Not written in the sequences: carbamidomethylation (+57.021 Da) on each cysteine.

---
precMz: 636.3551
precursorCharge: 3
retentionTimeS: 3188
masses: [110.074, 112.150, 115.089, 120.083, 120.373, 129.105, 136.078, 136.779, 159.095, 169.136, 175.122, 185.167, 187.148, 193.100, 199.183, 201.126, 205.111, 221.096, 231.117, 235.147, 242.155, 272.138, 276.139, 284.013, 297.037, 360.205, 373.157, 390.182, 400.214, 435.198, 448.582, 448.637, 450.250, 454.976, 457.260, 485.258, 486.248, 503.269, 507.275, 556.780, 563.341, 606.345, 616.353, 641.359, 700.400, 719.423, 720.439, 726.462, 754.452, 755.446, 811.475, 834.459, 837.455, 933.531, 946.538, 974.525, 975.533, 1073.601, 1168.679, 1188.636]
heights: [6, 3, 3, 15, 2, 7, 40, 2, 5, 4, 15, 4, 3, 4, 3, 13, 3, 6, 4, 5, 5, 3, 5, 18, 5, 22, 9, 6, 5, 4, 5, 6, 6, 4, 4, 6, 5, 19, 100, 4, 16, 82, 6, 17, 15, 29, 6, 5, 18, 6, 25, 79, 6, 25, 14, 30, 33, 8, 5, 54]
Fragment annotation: 175.122 = y1+ +R; 360.205 = y3+ +AN; 507.275 = y4+ +F; 606.345 = y5+ +V; 719.423 = y6+ +I; 834.459 = y7+ +D; 933.531 = y8+ +V; 641.359 = b5+; 754.452 = b6+ +L; 811.475 = b7+ +G; 974.525 = b8+ +Y; 1073.601 = b9+ +V; 1188.636 = b10+ +D; 272.138 = y2-NH3+; 726.462 = a6+; 193.100 = internal GY-CO; 221.096 = internal GY; 120.083 = imm F; 136.078 = imm Y; 975.533 = b8+ 13C
Suggested sequence: LERLQ[Deamidated]LGYVDIVFANR
Est. probability: 99%
Calculated monoisotopic mass: 1906.0312 Da
Precursor error: +6.4 ppm
Observed mass: 1906.043 Da
Order not fixed by the main ion series: L1-Q5, A14-N15

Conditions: The material is from Homo sapiens. The experiment used HCD for fragmentation.